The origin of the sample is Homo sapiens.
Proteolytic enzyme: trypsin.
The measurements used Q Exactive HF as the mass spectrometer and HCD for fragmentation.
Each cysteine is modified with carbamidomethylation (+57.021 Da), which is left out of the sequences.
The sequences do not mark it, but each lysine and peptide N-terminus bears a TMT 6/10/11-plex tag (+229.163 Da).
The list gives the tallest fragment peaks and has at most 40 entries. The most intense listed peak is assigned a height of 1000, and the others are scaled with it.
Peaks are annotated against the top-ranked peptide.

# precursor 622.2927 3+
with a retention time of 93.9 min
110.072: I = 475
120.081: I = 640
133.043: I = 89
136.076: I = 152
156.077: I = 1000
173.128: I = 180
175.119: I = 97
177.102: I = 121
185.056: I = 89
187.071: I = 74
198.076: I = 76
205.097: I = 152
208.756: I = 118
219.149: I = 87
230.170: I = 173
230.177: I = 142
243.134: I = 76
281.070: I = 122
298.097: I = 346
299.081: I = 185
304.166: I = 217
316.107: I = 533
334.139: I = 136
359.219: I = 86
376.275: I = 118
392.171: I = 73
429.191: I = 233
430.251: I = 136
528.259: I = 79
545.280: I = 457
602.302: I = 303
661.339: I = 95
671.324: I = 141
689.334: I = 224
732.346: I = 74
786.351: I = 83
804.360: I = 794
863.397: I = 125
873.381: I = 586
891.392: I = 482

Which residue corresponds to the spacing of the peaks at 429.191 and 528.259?
The interval measures 99.068 and matches valine (V), residue mass 99.068.

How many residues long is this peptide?
The peptide has 15 residues.

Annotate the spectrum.
imm H	110.072
imm F	120.081
imm C(cam)	133.043
y1	156.077
internal-GF-CO	177.102
internal-AD	187.071
internal-GF	205.097
intact tag	230.170
internal-LE	243.134
y2-H2O	298.097
internal-GFV	304.166
y2	316.107
internal-EGF	334.139
b1	359.219
y3	429.191
b2	430.251
y4	528.259
b3	545.280
b4	602.302
a5	661.339
b5-H2O	671.324
b5	689.334
y6	732.346
b6-H2O	786.351
b6	804.360
a7	863.397
b7-H2O	873.381
b7	891.392

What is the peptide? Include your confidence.
EADGSDSLEGFVLCH (confidence 99%)